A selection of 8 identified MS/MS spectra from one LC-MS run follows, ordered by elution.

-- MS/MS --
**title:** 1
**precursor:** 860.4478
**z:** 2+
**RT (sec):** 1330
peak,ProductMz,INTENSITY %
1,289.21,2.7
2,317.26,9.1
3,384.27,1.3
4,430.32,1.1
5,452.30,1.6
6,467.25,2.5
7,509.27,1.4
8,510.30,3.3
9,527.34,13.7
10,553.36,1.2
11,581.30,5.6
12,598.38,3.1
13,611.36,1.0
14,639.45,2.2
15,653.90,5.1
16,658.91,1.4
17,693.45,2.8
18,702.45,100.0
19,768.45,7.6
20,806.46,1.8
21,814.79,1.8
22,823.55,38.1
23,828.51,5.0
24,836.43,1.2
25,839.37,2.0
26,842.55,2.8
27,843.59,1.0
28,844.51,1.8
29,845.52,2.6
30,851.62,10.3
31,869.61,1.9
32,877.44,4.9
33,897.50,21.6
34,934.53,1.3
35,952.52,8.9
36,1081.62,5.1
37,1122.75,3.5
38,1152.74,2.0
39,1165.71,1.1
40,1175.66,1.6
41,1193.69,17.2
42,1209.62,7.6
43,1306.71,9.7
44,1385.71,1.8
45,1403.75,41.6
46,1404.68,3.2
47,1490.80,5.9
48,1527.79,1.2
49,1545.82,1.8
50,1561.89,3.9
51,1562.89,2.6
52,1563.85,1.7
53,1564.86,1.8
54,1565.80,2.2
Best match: (+229.16)-SPPGAEEPQAPPASR
Confidence in the match: high
Chemical formula: C71[13C]4H119N20[15N]O25 | Calculated monoisotopic mass: 1718.8791 Da | Mass error: +1.2 ppm | Source protein: Reticulophagy regulator 3 (RETREG3, Q86VR2) | Observed mass: 1718.881 Da
Peak annotations: a_1 at 289.21, b_1 at 317.26, y_4 at 430.32, y_5-NH3 at 510.30, y_5 at 527.34, y_6-NH3 at 581.30, y_6 at 598.38, b_5 at 639.45, y_13^2+ at 653.90, y_14-H2O^2+ at 693.45, y_14^2+ at 702.45, b_6 at 768.45, y_8 at 823.55, prec-H2O^2+ at 851.62, b_7 at 897.50, y_9-H2O at 934.53, y_9 at 952.52, y_10 at 1081.62, b_9 at 1122.75, b_10-H2O at 1175.66, b_10 at 1193.69, y_12 at 1209.62, y_13 at 1306.71, y_14-H2O at 1385.71, y_14 at 1403.75, y_14 isotope at 1404.68, b_14-H2O at 1527.79, b_14 at 1545.82

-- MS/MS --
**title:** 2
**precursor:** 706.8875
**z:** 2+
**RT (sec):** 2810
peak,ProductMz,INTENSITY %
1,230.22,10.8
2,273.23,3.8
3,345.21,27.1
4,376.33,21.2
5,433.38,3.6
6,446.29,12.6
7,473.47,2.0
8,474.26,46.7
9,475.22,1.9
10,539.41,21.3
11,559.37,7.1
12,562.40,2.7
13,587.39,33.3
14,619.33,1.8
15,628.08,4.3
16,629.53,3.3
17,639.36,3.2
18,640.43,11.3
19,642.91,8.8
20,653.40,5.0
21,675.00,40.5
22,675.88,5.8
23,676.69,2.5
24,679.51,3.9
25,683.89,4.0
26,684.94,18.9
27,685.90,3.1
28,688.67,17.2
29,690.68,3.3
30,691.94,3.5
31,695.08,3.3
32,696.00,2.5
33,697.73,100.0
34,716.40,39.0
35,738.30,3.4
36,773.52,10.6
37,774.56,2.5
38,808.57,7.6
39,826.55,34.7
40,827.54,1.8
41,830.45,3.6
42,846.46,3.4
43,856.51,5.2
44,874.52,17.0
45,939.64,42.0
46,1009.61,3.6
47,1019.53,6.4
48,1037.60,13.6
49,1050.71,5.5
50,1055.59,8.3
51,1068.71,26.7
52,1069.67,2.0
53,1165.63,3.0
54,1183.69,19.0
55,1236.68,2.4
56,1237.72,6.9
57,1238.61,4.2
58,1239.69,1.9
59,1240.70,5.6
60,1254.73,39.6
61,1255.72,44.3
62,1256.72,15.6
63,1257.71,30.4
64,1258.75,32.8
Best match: (+229.16)-DELEGTYK(+229.16)
Confidence in the match: high
Chemical formula: C57[13C]8H103N11[15N]2O21 | Calculated monoisotopic mass: 1411.7601 Da | Mass error: +0.3 ppm | Source protein: Dynamin-binding protein (DNMBP, Q6XZF7) | Observed mass: 1411.760 Da
Peak annotations: b_1 at 345.21, y_1 at 376.33, a_2 at 446.29, b_2 at 474.26, b_2 isotope at 475.22, y_2 at 539.41, a_3 at 559.37, b_3 at 587.39, y_3 at 640.43, y_4-H2O at 679.51, prec-H2O^2+ at 697.73, b_4 at 716.40, b_5 at 773.52, b_5 isotope at 774.56, y_5-H2O at 808.57, y_5 at 826.55, y_5 isotope at 827.54, a_6 at 846.46, b_6-H2O at 856.51, b_6 at 874.52, y_6 at 939.64, a_7 at 1009.61, b_7-H2O at 1019.53, b_7 at 1037.60, y_7-H2O at 1050.71, y_7 at 1068.71, y_7 isotope at 1069.67

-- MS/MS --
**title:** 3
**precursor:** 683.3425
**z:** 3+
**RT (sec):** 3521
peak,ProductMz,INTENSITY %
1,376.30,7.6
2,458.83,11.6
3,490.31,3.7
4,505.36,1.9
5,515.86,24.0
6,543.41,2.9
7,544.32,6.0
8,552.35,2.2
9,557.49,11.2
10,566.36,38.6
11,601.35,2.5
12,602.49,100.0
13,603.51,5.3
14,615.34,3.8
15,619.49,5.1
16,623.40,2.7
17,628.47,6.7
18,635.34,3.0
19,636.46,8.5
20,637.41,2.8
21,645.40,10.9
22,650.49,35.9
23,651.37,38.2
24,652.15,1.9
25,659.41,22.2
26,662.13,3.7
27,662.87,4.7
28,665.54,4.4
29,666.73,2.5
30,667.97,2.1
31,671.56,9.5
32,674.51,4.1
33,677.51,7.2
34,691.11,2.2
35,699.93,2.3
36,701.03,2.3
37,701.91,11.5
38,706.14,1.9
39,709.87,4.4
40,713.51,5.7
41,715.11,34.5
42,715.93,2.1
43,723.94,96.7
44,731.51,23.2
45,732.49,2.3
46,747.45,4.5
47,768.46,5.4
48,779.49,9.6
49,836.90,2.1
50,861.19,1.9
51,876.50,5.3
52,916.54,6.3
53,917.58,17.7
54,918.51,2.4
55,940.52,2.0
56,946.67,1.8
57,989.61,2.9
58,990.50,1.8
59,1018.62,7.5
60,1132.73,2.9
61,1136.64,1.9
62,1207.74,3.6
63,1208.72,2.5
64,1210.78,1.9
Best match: (+229.16)-GFSEEHNTWEPEK(+229.16)
Confidence in the match: high
Chemical formula: C86[13C]8H136N20[15N]2O29 | Calculated monoisotopic mass: 2047.0053 Da | Mass error: +0.2 ppm | Source protein: Chromobox protein homolog 5 (CBX5, P45973) | Observed mass: 2047.006 Da
Peak annotations: y_1 at 376.30, b_6^2+ at 458.83, y_2 at 505.36, b_7^2+ at 515.86, b_8-H2O^2+ at 557.49, b_8^2+ at 566.36, y_3 at 602.49, y_3 isotope at 603.51, y_8^2+ at 635.34, b_4 at 650.49, b_9^2+ at 659.41, y_9^2+ at 699.93, y_4-H2O at 713.51, b_10-H2O^2+ at 715.11, b_10^2+ at 723.94, y_4 at 731.51, y_4 isotope at 732.49, b_5 at 779.49, b_12^2+ at 836.90, b_6 at 916.54, y_5 at 917.58, y_5 isotope at 918.51, y_6 at 1018.62, y_7 at 1132.73

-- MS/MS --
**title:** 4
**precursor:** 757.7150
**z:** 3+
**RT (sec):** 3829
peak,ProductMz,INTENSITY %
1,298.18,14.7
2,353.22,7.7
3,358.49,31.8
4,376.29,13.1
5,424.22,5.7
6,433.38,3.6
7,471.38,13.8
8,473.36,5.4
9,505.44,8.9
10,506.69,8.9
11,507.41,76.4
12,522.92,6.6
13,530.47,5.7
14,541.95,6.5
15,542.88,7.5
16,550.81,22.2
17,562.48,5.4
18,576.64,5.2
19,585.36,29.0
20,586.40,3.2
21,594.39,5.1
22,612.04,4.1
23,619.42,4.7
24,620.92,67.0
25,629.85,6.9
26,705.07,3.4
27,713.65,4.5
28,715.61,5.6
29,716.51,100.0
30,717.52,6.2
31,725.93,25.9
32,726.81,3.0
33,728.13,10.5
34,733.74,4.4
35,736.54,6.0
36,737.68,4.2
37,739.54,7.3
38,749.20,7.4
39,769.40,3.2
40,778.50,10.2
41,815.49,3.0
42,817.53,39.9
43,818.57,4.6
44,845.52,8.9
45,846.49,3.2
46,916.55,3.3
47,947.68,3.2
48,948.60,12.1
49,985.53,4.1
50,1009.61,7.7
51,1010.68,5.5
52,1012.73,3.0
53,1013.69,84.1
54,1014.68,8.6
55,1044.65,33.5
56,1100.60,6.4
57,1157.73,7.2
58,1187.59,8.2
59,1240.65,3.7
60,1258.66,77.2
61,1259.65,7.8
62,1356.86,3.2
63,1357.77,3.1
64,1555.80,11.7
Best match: (+229.16)-ENGGTEPDASAPAEPGWK(+229.16)
Confidence in the match: high
Chemical formula: C93[13C]8H153N23[15N]2O34 | Calculated monoisotopic mass: 2270.1221 Da | Mass error: +0.5 ppm | Source protein: Zinc finger C3HC-type protein 1 (ZC3HC1, Q86WB0) | Observed mass: 2270.123 Da
Peak annotations: y_1 at 376.29, b_2 at 473.36, y_7^2+ at 507.41, b_3 at 530.47, b_9-H2O^2+ at 541.95, y_8^2+ at 542.88, b_9^2+ at 550.81, y_2 at 562.48, b_10-H2O^2+ at 585.36, b_10^2+ at 594.39, y_3 at 619.42, b_11-H2O^2+ at 620.92, b_11^2+ at 629.85, b_13-H2O^2+ at 705.07, y_4 at 716.51, y_4 isotope at 717.52, y_12^2+ at 728.13, b_14-H2O^2+ at 769.40, b_14^2+ at 778.50, b_6 at 817.53, b_6 isotope at 818.57, y_5 at 845.52, y_6 at 916.55, y_7 at 1013.69, y_7 isotope at 1014.68, b_9 at 1100.60, b_10 at 1187.59, b_11-H2O at 1240.65, b_11 at 1258.66, b_11 isotope at 1259.65, b_14 at 1555.80

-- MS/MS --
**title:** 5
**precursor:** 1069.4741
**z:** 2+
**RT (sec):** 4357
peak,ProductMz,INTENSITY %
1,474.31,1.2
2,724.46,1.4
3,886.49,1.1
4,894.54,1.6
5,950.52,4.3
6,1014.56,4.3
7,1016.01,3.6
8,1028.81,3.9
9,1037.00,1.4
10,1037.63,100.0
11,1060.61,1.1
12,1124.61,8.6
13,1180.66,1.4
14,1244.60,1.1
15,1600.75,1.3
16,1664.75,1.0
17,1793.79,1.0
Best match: (+229.16)-AQC(+57.02)YM(+15.99)DTEQYEEAVR
Confidence in the match: fairly high
Chemical formula: C86[13C]4H137N22[15N]O33S2 | Calculated monoisotopic mass: 2136.9295 Da | Mass error: +1.9 ppm | Source protein: DnaJ homolog subfamily C member 7 (DNAJC7, Q99615) | Observed mass: 2136.934 Da
Peak annotations: y_4 at 474.31, a_4 at 724.46, y_7 at 894.54, b_6 at 1014.56, y_9 at 1124.61, b_8 at 1244.60, b_11 at 1664.75, b_12 at 1793.79

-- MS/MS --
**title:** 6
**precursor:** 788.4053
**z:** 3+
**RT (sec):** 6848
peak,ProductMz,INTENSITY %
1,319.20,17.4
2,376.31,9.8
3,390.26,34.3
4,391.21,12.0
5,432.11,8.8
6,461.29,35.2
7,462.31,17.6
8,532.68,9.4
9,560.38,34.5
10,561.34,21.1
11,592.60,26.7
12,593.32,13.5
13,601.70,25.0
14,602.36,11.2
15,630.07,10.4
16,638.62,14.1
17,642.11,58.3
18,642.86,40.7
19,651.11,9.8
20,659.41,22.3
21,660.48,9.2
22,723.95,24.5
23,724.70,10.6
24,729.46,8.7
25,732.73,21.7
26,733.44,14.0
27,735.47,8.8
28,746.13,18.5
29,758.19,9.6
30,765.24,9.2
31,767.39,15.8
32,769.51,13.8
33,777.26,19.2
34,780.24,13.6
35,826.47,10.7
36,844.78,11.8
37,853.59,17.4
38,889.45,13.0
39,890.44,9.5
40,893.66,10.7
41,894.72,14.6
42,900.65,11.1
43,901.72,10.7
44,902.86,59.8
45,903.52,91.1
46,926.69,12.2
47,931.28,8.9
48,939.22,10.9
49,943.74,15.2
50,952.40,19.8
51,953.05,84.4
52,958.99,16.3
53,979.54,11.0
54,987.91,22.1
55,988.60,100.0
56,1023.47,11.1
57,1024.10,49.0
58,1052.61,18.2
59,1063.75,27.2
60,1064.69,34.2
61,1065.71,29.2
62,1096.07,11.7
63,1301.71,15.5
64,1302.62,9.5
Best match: (+229.16)-GPSGC(+57.02)SGGPNTVYLQVVAAGSR
Confidence in the match: fairly high
Chemical formula: C97[13C]4H164N29[15N]O33S | Calculated monoisotopic mass: 2362.1902 Da | Mass error: +1.6 ppm | Source protein: Zinc phosphodiesterase ELAC protein 2 (ELAC2, Q9BQ52) | Observed mass: 2362.194 Da
Peak annotations: y_3 at 319.20, y_4 at 390.26, y_4 isotope at 391.21, y_5 at 461.29, y_6 at 560.38, b_12-H2O^2+ at 642.11, b_12^2+ at 651.11, y_7 at 659.41, y_7 isotope at 660.48, b_13^2+ at 732.73, y_8-H2O at 769.51, b_8 at 889.45, b_8 isotope at 890.44, b_16-H2O^2+ at 893.66, y_9 at 900.65, b_16^2+ at 902.86, y_10 at 1063.75

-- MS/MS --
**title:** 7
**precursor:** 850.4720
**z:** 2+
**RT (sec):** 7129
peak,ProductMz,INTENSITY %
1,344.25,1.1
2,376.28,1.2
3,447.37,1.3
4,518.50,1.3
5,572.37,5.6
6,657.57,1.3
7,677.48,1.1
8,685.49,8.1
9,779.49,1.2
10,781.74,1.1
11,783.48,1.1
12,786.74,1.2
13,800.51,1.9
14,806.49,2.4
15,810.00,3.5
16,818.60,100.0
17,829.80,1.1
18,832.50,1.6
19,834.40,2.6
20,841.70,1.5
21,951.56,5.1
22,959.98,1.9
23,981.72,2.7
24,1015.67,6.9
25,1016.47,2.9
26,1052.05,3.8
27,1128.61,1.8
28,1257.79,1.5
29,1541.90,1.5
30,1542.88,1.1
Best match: (+229.16)-NVEIPQLNQLM(+15.99)R
Confidence in the match: fairly high
Chemical formula: C70[13C]4H127N20[15N]O22S | Calculated monoisotopic mass: 1698.9290 Da | Mass error: +0.3 ppm | Source protein: MMS19 nucleotide excision repair protein homolog (MMS19, Q96T76) | Observed mass: 1698.929 Da
Peak annotations: b_3 at 572.37, y_5 at 677.48, b_4 at 685.49, y_8 at 1015.67, y_8 isotope at 1016.47

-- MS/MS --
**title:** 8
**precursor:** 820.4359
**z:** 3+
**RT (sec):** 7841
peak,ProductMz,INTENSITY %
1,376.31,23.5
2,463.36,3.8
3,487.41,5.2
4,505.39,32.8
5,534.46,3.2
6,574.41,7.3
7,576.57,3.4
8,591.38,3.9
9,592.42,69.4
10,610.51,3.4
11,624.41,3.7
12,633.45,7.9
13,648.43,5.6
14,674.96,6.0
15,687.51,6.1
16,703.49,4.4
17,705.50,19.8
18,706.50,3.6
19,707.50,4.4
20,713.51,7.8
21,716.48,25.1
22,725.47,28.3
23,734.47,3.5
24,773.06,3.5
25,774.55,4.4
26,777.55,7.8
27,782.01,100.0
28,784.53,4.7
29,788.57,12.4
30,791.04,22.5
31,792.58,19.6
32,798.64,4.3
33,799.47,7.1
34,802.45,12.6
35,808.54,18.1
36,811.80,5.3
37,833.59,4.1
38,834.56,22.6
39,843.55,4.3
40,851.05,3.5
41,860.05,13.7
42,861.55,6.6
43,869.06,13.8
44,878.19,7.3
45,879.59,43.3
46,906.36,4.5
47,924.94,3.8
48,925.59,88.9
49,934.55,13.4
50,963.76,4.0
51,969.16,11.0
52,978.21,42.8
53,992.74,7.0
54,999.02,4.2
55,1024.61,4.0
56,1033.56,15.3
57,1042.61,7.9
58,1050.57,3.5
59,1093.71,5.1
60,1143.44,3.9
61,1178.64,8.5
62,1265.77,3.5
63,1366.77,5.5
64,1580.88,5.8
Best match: (+229.16)-SLAFEEGSQSTTISSLSEK(+229.16)
Confidence in the match: high
Chemical formula: C100[13C]8H177N23[15N]2O39 | Calculated monoisotopic mass: 2458.2845 Da | Mass error: +0.6 ppm | Source protein: Serine-protein kinase ATM (ATM, Q13315) | Observed mass: 2458.286 Da
Peak annotations: y_1 at 376.31, y_2-H2O at 487.41, y_2 at 505.39, y_3-H2O at 574.41, y_3 at 592.42, b_10-H2O^2+ at 624.41, b_4 at 648.43, b_11-H2O^2+ at 674.96, y_4-H2O at 687.51, y_4 at 705.50, y_4 isotope at 706.50, b_12-H2O^2+ at 725.47, b_12^2+ at 734.47, y_5-H2O at 774.55, b_13-H2O^2+ at 782.01, b_13^2+ at 791.04, y_5 at 792.58, b_14^2+ at 834.56, y_6-H2O at 861.55, b_15-H2O^2+ at 869.06, b_15^2+ at 878.19, y_6 at 879.59, b_16-H2O^2+ at 925.59, b_16^2+ at 934.55, b_17-H2O^2+ at 969.16, b_17^2+ at 978.21, y_7 at 992.74, b_18-H2O^2+ or b_8-NH3 at 1033.56, b_18^2+ at 1042.61, b_8 at 1050.57, y_8 at 1093.71, b_9 at 1178.64, b_10 at 1265.77, b_11 at 1366.77, b_13 at 1580.88

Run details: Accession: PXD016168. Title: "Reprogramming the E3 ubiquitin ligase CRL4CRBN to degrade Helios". Organism: Homo sapiens. Sample conditions: run type: fraction series; strain: Jurkat; material: cells; health: T-cell acute lymphoblastic leukemia cell line; time: 4 hours; tmt channels: vehicle (DMSO) x3, ALV1 1 µM, ALV2 1 µM; fraction: 16. The proteins underwent trypsin digestion. Acquired on Orbitrap Fusion Lumos with CID. The fragment scans are low resolution (about ±0.5 m/z).